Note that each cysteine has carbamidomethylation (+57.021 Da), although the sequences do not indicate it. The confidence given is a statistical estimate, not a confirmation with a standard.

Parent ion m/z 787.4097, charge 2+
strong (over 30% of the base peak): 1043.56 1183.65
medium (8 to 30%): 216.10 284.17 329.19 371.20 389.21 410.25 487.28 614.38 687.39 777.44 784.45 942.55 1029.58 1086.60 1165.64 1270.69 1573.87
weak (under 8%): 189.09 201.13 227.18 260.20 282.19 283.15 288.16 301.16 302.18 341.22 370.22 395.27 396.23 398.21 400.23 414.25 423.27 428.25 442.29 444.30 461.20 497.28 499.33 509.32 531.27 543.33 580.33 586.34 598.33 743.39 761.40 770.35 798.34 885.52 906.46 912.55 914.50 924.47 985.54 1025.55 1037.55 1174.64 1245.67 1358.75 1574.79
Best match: TNLAMMKPSLPGWK [near certain]
PTMs: none
Calculated monoisotopic mass: 1572.8156 Da
Precursor mass error: -6.9 ppm
Intensity explained: 36%
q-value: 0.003
Observed mass: 1572.805 Da
Order taken from the database: T1-N2, S9-L10, P11-K14
Annotated peaks:
- b(2), 216.10
- a(3), 301.16
- b(3), 329.19
- b(4), 400.23
- y(4), 487.28
- b(5), 531.27
- y(11)-H2O^2, 614.38
- y(6), 687.39
- y(7), 784.45
- y(8), 912.55
- y(9)-H2O, 1025.55
- y(9), 1043.56
- y(10), 1174.64
- y(11), 1245.67
- y(12), 1358.75

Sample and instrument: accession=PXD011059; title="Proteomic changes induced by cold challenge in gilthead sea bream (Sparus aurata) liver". Organism: Sparus aurata. Conditions of this sample: material: liver (pool of three fish); time: t0 (start, 18 °C); medium: experimental feed formulation; setting: recirculating aquaculture system tanks; extract: urea/thiourea/CHAPS protein extract, filter-aided tryptic digest. Digestion protease: trypsin. The spectra were recorded on Q-Tof Ultima. Fragment tolerance: 0.5 m/z.